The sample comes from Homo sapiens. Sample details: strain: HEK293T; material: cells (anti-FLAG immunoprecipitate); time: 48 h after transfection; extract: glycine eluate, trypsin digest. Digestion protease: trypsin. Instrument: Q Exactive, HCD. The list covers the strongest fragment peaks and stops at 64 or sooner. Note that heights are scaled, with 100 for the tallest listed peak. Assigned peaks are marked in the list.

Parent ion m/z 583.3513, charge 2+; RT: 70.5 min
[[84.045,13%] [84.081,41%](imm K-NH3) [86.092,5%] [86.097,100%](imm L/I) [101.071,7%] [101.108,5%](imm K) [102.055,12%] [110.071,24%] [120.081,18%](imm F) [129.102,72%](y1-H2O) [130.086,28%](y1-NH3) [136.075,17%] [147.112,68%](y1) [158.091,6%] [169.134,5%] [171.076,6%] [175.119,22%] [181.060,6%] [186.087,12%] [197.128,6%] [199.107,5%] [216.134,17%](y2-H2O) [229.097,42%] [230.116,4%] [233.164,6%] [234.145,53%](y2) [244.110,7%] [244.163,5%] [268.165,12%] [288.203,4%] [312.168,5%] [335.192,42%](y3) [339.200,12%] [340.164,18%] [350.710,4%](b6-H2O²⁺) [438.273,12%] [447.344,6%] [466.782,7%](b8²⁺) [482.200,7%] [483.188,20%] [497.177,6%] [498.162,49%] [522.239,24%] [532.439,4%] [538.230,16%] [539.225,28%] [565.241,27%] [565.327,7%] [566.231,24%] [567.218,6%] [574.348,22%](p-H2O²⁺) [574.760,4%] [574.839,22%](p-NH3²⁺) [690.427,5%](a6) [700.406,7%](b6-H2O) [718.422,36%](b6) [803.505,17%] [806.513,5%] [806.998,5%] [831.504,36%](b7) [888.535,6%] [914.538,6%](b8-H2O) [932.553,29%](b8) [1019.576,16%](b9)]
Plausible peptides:
1) RLIFSTITSK, 90%
PTMs: none
Elemental formula: C53H92N14O15
Bond coverage: 4 of 9
Protein match: 26S proteasome regulatory subunit 6B (PSMC4, P43686)
Protein's organism: Homo sapiens
Measured neutral mass: 1164.688 Da
Order taken from the database: R1-T6